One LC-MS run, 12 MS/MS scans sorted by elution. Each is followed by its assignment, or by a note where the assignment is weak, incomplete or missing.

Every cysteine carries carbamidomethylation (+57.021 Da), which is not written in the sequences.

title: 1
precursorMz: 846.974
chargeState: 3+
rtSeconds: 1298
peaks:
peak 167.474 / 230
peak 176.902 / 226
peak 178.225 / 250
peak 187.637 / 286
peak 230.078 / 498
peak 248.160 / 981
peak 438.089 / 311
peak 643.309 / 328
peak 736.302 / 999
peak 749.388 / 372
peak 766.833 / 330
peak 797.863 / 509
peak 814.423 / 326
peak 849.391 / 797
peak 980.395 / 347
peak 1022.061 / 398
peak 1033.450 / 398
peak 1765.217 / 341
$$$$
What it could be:
#1 NDGVKES(+79.97)S(+79.97)ES(+79.97)TNTTIEDEDTK (confidence 0.15)
#2 NDGVKESS(+79.97)ES(+79.97)T(+79.97)NTTIEDEDTK (confidence 0.15)
#3 NDGVKES(+79.97)SES(+79.97)T(+79.97)NTTIEDEDTK (confidence 0.10)
#4 NDGVKES(+79.97)S(+79.97)EST(+79.97)NTTIEDEDTK (confidence 0.10)
Positional isomers that this scan does not fully resolve.
Ions assigned (top candidate):
b(2)+: 230.08
y(2)+: 248.16
b(6)+: 643.31
y(6)+: 736.30
y(7)+: 849.39
y(9)-H2O+: 1033.45

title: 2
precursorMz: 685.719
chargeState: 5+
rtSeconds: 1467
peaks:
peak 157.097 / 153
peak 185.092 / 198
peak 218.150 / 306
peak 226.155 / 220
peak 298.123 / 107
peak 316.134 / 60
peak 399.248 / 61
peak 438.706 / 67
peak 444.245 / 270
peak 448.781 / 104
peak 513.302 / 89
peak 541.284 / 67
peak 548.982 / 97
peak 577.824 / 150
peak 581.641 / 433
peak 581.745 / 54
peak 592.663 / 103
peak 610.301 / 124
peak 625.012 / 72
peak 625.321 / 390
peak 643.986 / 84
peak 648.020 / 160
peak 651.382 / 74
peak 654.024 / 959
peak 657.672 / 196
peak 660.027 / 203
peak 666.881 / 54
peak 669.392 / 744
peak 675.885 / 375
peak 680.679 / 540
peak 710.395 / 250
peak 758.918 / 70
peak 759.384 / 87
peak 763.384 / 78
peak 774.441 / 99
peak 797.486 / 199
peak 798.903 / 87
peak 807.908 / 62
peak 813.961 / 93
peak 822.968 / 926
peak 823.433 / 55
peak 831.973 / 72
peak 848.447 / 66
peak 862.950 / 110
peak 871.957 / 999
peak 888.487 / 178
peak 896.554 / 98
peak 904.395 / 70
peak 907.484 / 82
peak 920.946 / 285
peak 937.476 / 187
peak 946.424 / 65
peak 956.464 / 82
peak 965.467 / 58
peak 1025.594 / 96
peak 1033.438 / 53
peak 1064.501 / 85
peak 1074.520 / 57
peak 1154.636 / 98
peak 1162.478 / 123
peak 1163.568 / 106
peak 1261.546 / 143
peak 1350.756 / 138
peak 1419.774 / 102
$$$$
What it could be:
#1 NGNGTTSGIGSSVEKYIIDEDHMSFINNPNLT (confidence 0.60)
Ions assigned:
y(4)+: 444.25
b(11)+: 946.42
b(12)+: 1033.44
b(14)+: 1261.55

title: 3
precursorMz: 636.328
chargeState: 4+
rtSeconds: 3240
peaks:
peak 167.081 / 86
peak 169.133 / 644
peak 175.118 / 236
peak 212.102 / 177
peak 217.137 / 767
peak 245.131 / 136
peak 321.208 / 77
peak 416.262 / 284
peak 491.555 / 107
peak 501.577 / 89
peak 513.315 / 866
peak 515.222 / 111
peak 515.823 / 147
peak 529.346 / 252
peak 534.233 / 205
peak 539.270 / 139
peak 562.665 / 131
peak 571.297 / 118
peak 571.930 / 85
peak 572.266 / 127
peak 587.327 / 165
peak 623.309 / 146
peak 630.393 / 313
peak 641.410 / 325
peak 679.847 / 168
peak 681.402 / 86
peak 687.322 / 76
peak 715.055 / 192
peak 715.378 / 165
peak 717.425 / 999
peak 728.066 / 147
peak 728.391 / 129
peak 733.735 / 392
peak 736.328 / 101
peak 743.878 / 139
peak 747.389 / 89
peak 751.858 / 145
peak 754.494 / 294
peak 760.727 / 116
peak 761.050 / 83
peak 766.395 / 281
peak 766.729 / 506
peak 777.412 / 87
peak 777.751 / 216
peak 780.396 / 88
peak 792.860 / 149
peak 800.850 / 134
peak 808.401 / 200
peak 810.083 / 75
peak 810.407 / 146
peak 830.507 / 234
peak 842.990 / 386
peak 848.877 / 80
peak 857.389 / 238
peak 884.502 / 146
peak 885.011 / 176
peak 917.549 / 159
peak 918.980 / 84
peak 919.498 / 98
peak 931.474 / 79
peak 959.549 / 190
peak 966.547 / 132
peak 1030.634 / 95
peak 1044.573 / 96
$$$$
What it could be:
#1 IMGPNYT(+79.97)PGKKEDLYLKPIQR at M+1 (confidence 0.70)
#2 IMGPN(+0.98)YT(+79.97)PGKKEDLYLKPIQR (confidence 0.20)
#3 IMGPNY(+79.97)TPGKKEDLYLKPIQR at M+1 (confidence 0.10)
Taxon: Mus musculus
Ions assigned (top candidate):
y(1)+: 175.12
a(2)+: 217.14
b(2)+: 245.13
y(5)++: 321.21
y(3)+: 416.26
y(4)+: 513.32
y(8)++: 515.82
y(5)+: 641.41
y(18)+++: 747.39
y(6)+: 754.49
y(19)+++: 766.40
y(19)+++ isotope: 766.73
y(20)+++: 810.08
y(14)++: 842.99
y(15)-H3PO4++: 884.50
y(15)-H3PO4++ isotope: 885.01
y(7)+: 917.55
y(8)+: 1030.63

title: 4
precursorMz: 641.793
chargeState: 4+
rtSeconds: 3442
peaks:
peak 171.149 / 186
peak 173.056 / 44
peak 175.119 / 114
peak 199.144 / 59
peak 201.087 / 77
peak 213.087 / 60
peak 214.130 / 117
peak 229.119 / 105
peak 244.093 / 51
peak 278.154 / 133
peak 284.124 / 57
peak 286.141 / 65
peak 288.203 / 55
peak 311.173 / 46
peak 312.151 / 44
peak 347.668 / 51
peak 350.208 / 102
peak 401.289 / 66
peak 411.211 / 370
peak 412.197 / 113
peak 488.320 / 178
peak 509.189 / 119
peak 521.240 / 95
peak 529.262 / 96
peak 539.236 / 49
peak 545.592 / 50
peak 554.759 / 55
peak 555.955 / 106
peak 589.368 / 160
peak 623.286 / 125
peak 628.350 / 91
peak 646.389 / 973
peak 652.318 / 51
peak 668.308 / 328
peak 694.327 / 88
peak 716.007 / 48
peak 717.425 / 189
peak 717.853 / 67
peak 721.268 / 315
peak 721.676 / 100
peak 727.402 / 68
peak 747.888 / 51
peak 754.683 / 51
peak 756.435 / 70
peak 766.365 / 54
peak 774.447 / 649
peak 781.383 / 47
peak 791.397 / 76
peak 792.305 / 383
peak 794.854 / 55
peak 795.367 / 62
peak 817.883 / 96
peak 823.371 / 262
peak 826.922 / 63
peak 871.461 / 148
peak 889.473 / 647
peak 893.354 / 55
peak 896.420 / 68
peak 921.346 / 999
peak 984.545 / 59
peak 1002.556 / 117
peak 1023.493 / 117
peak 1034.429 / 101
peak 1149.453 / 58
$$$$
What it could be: unidentified

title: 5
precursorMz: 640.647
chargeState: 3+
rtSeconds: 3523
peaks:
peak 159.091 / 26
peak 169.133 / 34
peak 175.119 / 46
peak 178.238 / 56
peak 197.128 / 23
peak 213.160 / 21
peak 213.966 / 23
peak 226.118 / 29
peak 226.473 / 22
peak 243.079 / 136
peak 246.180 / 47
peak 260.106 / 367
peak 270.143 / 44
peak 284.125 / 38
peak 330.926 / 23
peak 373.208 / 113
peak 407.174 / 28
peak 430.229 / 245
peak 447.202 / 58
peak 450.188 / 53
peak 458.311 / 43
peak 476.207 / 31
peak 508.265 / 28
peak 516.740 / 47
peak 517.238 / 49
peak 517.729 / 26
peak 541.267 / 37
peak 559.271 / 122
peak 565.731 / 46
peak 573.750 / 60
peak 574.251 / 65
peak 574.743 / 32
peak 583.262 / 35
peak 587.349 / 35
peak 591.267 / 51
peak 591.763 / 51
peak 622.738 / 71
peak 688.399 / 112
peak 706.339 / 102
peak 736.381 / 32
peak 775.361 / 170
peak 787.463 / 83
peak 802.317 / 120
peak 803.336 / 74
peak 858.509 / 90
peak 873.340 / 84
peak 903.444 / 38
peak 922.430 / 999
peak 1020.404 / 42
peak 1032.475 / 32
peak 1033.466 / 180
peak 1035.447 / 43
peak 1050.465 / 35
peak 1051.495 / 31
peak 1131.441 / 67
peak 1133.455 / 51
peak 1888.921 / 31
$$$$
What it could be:
#1 RPSAN(+0.98)CDPYAVTEAIVR (confidence 0.80)
Ions assigned:
y(1)+: 175.12
b(8)++: 450.19
y(4)+: 458.31
y(5)+: 587.35
y(6)+: 688.40
y(7)+: 787.46
b(7)+: 802.32
y(8)+: 858.51
b(10)+: 1133.46

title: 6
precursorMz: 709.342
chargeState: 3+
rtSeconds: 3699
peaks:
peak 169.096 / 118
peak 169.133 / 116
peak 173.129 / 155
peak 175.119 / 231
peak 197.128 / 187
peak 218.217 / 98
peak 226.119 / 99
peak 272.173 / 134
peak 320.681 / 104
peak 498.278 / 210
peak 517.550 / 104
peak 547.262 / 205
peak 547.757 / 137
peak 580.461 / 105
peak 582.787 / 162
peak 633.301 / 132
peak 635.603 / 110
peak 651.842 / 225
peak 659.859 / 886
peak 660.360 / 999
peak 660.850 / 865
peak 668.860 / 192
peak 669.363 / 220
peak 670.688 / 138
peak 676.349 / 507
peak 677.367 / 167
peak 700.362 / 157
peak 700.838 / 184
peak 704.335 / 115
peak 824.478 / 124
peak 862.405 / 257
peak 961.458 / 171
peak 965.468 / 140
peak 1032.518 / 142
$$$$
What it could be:
#1 RRS(+79.97)QGLSLDAVYHCLNR at M+1 (confidence 0.45)
#2 RRSQGLS(+79.97)LDAVYHCLNR at M+1 (confidence 0.35)
Positional isomers that this scan does not fully resolve.
Ions assigned (top candidate):
y(1)+: 175.12
b(9)-H3PO4++: 498.28
b(9)++: 547.26
b(10)++: 582.79
precursor-H3PO4+++: 676.35
y(6)+: 862.41
y(7)+: 961.46
y(8)+: 1032.52

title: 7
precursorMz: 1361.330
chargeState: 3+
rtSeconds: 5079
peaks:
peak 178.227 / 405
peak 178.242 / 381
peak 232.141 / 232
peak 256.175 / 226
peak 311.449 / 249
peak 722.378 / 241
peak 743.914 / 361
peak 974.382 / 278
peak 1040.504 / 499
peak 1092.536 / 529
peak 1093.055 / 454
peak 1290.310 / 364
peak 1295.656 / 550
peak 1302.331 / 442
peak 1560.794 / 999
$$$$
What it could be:
#1 RVS(+79.97)RSLDGAPIGVVDQS(+79.97)PPGEGSVPGPGVISYTTIQDGR at M+1 (confidence 0.15)
#2 RVSRS(+79.97)LDGAPIGVVDQS(+79.97)PPGEGSVPGPGVISYTTIQDGR at M+1 (confidence 0.15)
#3 RVS(+79.97)RS(+79.97)LDGAPIGVVDQSPPGEGSVPGPGVISYTTIQDGR at M+1 (confidence 0.15)
#4 RVSRSLDGAPIGVVDQS(+79.97)PPGEGS(+79.97)VPGPGVISYTTIQDGR at M+1 (confidence 0.10)
Positional isomers that this scan does not fully resolve.
Ions assigned (top candidate):
y(2)+: 232.14
b(2)+: 256.18
y(9)+: 1040.50
y(22)++: 1092.54
y(15)+: 1560.79

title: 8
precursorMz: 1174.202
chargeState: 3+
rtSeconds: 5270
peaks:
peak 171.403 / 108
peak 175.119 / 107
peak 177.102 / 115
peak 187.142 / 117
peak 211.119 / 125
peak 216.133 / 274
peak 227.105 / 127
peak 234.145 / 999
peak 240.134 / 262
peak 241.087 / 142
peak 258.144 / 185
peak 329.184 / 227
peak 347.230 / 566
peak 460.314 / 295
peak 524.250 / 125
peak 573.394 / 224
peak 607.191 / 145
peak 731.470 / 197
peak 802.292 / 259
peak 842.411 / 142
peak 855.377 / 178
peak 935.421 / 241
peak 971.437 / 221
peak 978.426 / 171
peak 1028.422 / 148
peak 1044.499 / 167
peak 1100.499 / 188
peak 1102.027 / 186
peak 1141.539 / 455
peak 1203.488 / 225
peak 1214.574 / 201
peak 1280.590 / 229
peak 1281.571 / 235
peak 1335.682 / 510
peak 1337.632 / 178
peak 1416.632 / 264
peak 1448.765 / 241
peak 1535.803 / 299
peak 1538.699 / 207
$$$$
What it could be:
#1 KEAES(+79.97)CDCLQGFQLTHSLGGGTGSGMGTLLISK at M+1 (confidence 0.75)
#2 KEAES(+79.97)CDCLQGFQ(+0.98)LTHSLGGGTGSGMGTLLISK (confidence 0.05)
A deamidated peptide is hard to tell from a heavier isotope of the unmodified one.
Ions assigned (top candidate):
y(2)-H2O+: 216.13
y(2)+: 234.15
b(2)-H2O+: 240.13
b(2)+: 258.14
b(3)+: 329.18
y(3)+: 347.23
y(4)+: 460.31
y(5)+: 573.39
y(7)+: 731.47
b(7)-H3PO4+: 802.29
b(10)-H3PO4+: 1203.49
y(15)+: 1335.68
y(16)+: 1448.77
y(17)+: 1535.80

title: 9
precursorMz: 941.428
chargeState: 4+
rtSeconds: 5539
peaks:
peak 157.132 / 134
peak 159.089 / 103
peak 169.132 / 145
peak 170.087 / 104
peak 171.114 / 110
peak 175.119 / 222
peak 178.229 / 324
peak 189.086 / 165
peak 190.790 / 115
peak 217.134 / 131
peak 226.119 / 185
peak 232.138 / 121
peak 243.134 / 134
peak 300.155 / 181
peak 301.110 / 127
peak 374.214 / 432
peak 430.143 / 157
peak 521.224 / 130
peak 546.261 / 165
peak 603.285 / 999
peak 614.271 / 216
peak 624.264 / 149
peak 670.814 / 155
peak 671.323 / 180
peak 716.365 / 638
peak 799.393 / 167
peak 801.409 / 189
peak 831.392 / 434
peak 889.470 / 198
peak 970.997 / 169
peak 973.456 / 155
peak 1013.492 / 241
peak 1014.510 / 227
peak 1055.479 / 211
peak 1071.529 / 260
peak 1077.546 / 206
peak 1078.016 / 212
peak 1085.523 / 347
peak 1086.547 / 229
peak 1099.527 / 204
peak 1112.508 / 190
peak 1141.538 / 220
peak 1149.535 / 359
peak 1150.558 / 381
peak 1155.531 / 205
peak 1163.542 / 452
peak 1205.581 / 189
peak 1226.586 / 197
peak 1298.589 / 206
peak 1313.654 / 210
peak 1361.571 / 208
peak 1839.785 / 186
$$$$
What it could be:
#1 ADLMDRLQAALDNEAGGRPAMEPGN(+0.98)GS(+79.97)LDLGGDAAGR (confidence 0.70)
#2 ADLMDRLQAALDNEAGGRPAMEPGNGS(+79.97)LDLGGDAAGR at M+1 (confidence 0.15)
A deamidated peptide is hard to tell from a heavier isotope of the unmodified one.
Taxon: Mus musculus
Ions assigned (top candidate):
y(1)+: 175.12
y(2)+: 232.14
b(3)+: 300.16
y(4)+: 374.21
y(6)+: 546.26
y(7)+: 603.29
y(8)+: 716.37
y(9)+: 831.39
y(11)-H3PO4+: 1013.49
b(9)+: 1014.51
b(10)+: 1085.52
b(22)++: 1163.54
b(12)+: 1313.65

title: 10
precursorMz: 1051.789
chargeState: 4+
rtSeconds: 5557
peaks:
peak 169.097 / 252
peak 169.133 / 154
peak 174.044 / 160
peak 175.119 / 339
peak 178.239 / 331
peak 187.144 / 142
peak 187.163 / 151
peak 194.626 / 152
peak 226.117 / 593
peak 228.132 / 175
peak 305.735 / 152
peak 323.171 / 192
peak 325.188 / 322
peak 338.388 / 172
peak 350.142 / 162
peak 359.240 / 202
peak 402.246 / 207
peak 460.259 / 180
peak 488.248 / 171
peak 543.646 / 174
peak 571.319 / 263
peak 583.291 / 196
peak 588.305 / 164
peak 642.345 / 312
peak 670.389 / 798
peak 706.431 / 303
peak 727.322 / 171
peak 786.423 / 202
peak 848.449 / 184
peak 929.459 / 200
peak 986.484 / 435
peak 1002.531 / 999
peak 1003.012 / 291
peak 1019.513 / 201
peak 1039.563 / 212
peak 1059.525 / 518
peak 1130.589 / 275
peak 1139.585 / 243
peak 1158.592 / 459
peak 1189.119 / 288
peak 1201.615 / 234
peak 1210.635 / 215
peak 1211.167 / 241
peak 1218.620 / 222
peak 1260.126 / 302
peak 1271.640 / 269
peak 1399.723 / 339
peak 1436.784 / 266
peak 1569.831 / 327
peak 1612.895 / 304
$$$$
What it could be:
#1 LTQADISEQPAMTTVVPQVPTS(+79.97)PKSSLSVQPGFLADLNR at M+1 (confidence 0.25)
#2 LTQADISEQPAMTTVVPQVPTSPKSSLS(+79.97)VQPGFLADLNR at M+1 (confidence 0.10)
#3 LTQADISEQPAMTTVVPQVPTSPKSS(+79.97)LSVQPGFLADLNR at M+1 (confidence 0.05)
#4 LTQADISEQPAMTTVVPQVPTSPKS(+79.97)SLSVQPGFLADLNR at M+1 (confidence 0.05)
Positional isomers that this scan does not fully resolve.
Ions assigned (top candidate):
y(1)+: 175.12
a(2)+: 187.14
b(3)-H2O+: 325.19
y(3)+: 402.25
y(5)+: 588.31
b(6)+: 642.35
y(7)+: 848.45
b(9)+: 986.48
y(9)+: 1002.53
y(10)+: 1130.59
y(23)-H3PO4++: 1210.64

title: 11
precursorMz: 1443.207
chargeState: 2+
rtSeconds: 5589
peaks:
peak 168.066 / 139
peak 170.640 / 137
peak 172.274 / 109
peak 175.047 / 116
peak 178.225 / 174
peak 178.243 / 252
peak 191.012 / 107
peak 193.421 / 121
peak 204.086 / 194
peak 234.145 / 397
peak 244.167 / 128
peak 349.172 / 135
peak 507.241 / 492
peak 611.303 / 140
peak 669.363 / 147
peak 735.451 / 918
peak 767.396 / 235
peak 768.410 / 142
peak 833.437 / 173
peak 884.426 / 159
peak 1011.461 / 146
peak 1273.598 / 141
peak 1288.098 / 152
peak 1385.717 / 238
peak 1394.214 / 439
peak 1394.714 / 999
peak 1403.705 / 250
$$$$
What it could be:
#1 VLSPLRS(+79.97)PPLLGSESPYEDFLSADSK at M+1 (confidence 0.40)
#2 VLS(+79.97)PLRSPPLLGSESPYEDFLSADSK at M+1 (confidence 0.15)
Positional isomers that this scan does not fully resolve.
Ions assigned (top candidate):
y(2)+: 234.15
y(3)+: 349.17
y(5)+: 507.24
b(7)-H3PO4+: 735.45
y(7)+: 767.40
b(7)+: 833.44
y(9)+: 1011.46

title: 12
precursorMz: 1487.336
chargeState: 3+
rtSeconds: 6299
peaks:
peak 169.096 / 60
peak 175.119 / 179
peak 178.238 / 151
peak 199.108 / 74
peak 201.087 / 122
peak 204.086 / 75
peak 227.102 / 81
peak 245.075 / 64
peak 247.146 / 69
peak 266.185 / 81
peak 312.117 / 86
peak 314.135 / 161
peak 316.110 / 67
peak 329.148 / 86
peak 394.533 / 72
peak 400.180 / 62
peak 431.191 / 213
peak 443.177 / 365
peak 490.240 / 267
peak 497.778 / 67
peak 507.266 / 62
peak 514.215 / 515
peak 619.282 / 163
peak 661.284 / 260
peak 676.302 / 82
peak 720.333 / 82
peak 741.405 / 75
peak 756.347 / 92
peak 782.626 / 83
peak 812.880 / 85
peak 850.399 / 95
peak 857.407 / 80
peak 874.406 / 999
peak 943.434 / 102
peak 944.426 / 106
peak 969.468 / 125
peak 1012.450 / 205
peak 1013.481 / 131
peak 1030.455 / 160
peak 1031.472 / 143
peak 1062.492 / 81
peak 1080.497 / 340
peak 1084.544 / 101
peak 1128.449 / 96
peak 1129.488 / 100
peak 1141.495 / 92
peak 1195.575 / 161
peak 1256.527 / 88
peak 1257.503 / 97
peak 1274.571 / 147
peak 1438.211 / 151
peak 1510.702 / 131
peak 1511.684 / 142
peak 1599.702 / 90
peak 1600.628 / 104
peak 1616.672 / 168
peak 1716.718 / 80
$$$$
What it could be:
#1 VADEAFYKQPFADLIGYVAAEEAFVNDIDESS(+79.97)PGTEWER at M+1 (confidence 0.85)
#2 VADEAFYKQPFADLIGYVAAEEAFVNDIDES(+79.97)SPGTEWER at M+1 (confidence 0.05)
Positional isomers that this scan does not fully resolve.
Taxon: Mus musculus
Ions assigned (top candidate):
y(1)+: 175.12
internal VND: 329.15
internal PFAD: 431.19
y(3)+: 490.24
y(4)+: 619.28
y(5)+: 720.33
y(7)+: 874.41
y(8)-H3PO4+: 943.43
y(9)-H3PO4+: 1030.46
y(9)+: 1128.45
y(10)+: 1257.50
y(13)+: 1600.63
y(14)-H3PO4+: 1616.67

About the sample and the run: Species sampled: Mus musculus. The sample: strain: C57; material: sensorimotor cortex homogenate; treatment: alpha-synuclein preformed fibrils; time: 3 months post-injection; extract: phosphopeptide enrichment (PolyMAC). Protease used: trypsin. The mass spectrometer used was Orbitrap Fusion Lumos, with HCD as the fragmentation method.